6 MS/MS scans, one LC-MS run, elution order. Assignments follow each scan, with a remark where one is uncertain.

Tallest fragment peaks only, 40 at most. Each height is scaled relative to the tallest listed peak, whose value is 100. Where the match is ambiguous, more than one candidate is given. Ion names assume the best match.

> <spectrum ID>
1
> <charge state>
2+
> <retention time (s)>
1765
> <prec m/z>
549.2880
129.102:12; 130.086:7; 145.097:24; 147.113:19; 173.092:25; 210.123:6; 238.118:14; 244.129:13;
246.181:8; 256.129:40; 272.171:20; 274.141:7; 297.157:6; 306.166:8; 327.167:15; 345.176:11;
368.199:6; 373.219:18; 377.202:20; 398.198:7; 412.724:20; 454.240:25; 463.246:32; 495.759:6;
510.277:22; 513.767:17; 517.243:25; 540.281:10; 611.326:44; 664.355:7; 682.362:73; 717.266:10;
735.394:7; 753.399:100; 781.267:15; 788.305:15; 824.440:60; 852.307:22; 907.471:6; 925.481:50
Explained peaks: 272.171 y2 +PR, 373.219 y3 +T, 510.277 y4 +H, 611.326 y5 +T, 306.166 y5²⁺, 682.362 y6 +A, 753.399 y7 +A, 377.202 y7²⁺, 824.440 y8 +A, 412.724 y8²⁺, 925.481 y9 +T, 463.246 y9²⁺, 513.767 y10²⁺ +T, 173.092 b2 +AT, 274.141 b3 +T, 345.176 b4 +A, 297.157 y5-H2O²⁺, 664.355 y6-H2O, 735.394 y7-H2O, 368.199 y7-H2O²⁺, 907.471 y9-H2O, 454.240 y9-H2O²⁺, 256.129 b3-H2O, 327.167 b4-H2O, 398.198 b5-H2O, 145.097 a2, 540.281 precursor-H2O²⁺, 244.129 int. TAA
Candidate: ATTAAATHTPR
Match confidence: 0.99
Alternatives: none in contention
Modifications: none
Elemental formula: C45H76N16O16
Error: -1.0 ppm
Share of listed intensity explained: 81%
Cleavages seen: 9 of 10
Taxon: Saccharomyces cerevisiae
Cleavage: one end was not made by the enzyme

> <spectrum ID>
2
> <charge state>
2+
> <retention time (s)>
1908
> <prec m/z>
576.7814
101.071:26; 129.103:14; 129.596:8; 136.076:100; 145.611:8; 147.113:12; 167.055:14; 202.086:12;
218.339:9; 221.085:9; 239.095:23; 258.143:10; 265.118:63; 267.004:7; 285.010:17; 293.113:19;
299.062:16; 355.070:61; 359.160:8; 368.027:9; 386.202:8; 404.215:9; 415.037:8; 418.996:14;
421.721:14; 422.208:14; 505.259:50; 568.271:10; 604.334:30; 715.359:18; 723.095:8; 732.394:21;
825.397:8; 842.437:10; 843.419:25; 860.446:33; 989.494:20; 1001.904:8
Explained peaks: 147.113 y1 +K, 404.215 y3 +QQ[Deamidated], 505.259 y4 +T, 604.334 y5 +V, 732.394 y6 +Q, 860.446 y7 +Q, 989.494 y8 +E, 293.113 b2 +YE, 129.103 y1-H2O, 258.143 y2-H2O, 386.202 y3-H2O, 715.359 y6-NH3, 842.437 y7-H2O, 843.419 y7-NH3, 421.721 y7-H2O²⁺, 422.208 y7-NH3²⁺, 265.118 a2, 568.271 precursor-NH3²⁺, 359.160 int. TQQ[Deamidated], 101.071 immonium Q, 136.076 immonium Y
Candidate: YEQQVTQQ[Deamidated]K
Match confidence: 0.50
Alternatives: YEQQVTQ[Deamidated]QK [0.50]
Too few site-determining ions to place the modification firmly.
Taxon: Saccharomyces cerevisiae

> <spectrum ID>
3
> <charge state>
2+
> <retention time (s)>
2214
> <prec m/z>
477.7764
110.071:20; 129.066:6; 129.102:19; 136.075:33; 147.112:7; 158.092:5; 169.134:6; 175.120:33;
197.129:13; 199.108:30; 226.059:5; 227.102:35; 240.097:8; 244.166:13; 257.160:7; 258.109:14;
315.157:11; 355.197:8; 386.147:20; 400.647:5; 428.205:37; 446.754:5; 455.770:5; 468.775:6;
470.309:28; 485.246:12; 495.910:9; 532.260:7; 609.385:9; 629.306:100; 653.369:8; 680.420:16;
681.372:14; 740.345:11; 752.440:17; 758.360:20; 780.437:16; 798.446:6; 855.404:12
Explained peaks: 175.120 y1 +R, 470.309 y4 +PVV, 258.109 b2 +[Formyl]-TQ, 485.246 b4 +AR, 681.372 b6 +PV, 780.437 b7 +V, 158.092 y1-NH3, 257.160 y2-NH3, 609.385 y5-NH3, 680.420 y6-NH3, 240.097 b2-H2O, 653.369 a6, 752.440 a7, 468.775 precursor-H2O²⁺
Candidate: [Formyl]-TQARPVVR
Match confidence: 0.80
Alternatives: T[Formyl]QARPVVR [0.05]; something else [0.15]
Too few site-determining ions to place the modification firmly.
Taxon: Saccharomyces cerevisiae

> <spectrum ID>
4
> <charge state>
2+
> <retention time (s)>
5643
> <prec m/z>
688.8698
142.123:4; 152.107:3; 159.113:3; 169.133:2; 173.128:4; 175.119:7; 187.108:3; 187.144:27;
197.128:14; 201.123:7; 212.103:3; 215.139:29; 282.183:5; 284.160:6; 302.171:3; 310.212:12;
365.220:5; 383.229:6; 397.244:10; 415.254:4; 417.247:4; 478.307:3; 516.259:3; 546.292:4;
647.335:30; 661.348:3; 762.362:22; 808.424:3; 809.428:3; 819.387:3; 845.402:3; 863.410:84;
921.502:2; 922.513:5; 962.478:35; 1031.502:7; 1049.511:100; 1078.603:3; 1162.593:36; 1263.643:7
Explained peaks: 175.119 y1 +R, 417.247 y3 +VE[Methyl], 546.292 y4 +E, 647.335 y5 +T, 762.362 y6 +D, 863.410 y7 +T, 962.478 y8 +V, 1049.511 y9 +S, 1162.593 y10 +I, 1263.643 y11 +T, 215.139 b2 +LT, 415.254 b4 +IS, 845.402 y7-H2O, 1031.502 y9-H2O, 516.259 y9-H2O²⁺, 197.128 b2-H2O, 310.212 b3-H2O, 397.244 b4-H2O, 187.144 a2, 159.113 int. SV-CO, 173.128 int. IS-CO, 187.108 int. SV, 201.123 int. IS, 284.160 int. TIS-H2O, 302.171 int. TIS
Candidate: LTISVTDTEVE[Methyl]R
Match confidence: 0.85
Alternatives: something else [0.15]
Modifications: methylation on E11
Elemental formula: C58H101N15O23
Error: +4.0 ppm
Share of listed intensity explained: 90%
Cleavages seen: 10 of 11
Taxon: Saccharomyces cerevisiae

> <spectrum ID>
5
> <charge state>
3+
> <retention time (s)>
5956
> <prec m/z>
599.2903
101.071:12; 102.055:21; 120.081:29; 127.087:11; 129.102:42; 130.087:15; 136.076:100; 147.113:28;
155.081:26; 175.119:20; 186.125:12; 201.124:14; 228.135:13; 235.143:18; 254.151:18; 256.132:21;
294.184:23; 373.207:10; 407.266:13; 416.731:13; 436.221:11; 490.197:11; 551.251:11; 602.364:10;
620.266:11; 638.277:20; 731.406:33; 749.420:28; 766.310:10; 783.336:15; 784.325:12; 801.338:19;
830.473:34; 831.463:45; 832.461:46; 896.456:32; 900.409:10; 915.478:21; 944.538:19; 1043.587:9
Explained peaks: 147.113 y1 +K, 294.184 y2 +F, 407.266 y3 +L, 749.420 y6 +ENV, 896.456 y7 +M[Oxidation], 436.221 b3 +SK[Carbamidomethyl]Y, 551.251 b4 +D, 638.277 b5 +S, 801.338 b6 +Y, 900.409 b7 +V, 129.102 y1-H2O, 130.087 y1-NH3, 731.406 y6-H2O, 832.461 y7-CH4SO, 256.132 b2-NH3, 620.266 b5-H2O, 783.336 b6-H2O, 784.325 b6-NH3, 490.197 int. VM[Oxidation]EN, 102.055 immonium E, 120.081 immonium F, 136.076 immonium Y
Candidate: SK[Carbamidomethyl]YDSYVM[Oxidation]ENVLFK
Match confidence: 0.40
Alternatives: [Carbamidomethyl]-SKYDSYVM[Oxidation]ENVLFK [0.30]; something else [0.30]
Too few site-determining ions to place the modification firmly.

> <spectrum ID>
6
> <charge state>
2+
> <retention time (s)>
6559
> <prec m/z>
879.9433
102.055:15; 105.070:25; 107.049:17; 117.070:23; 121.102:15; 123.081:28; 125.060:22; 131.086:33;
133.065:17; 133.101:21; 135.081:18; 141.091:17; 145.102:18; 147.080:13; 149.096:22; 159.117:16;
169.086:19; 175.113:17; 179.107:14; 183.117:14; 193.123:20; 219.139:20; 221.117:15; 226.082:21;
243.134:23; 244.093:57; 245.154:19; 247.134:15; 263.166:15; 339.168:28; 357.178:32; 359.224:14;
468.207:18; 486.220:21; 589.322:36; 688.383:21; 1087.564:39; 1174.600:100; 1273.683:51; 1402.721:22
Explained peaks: 589.322 y5, 688.383 y6 +V, 1087.564 y10, 1174.600 y11 +S, 1273.683 y12 +V, 1402.721 y13 +E, 244.093 b2 +EN, 357.178 b3 +L, 486.220 b4 +E, 226.082 b2-H2O, 339.168 b3-H2O, 468.207 b4-H2O, 102.055 a1, 243.134 int. LE
Candidate: ENLEVSGENVVE[Methyl]ADLK
Match confidence: 0.25
Alternatives: ENLEVSGENVVEAD[Methyl]LK [0.10]; something else [0.65]
Too few site-determining ions to place the modification firmly.

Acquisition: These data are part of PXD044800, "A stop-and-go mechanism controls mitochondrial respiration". Sample from Saccharomyces cerevisiae. The study asks how assembly of respiratory complex IV and ATP synthase (complex V) is coordinated in yeast mitochondria, identifying the protein Mra1 as a brake on complex IV assembly. Mitochondria from wild-type and knockout yeast were analysed by complexome profiling (blue-native gel slices) and by differential label-free proteomics of triplicate mitochondrial preparations. Mitochondria solubilised in digitonin for blue-native PAGE slices, or in Laemmli buffer for SDS-PAGE sections; in-gel tryptic digestion; nano-LC C18 reversed phase; Orbitrap Exploris 480, positive mode, data-dependent HCD MS/MS, label-free. Experimental condition: material: mitochondria. The proteins had been digested by trypsin. Instrument used: Orbitrap Exploris 480.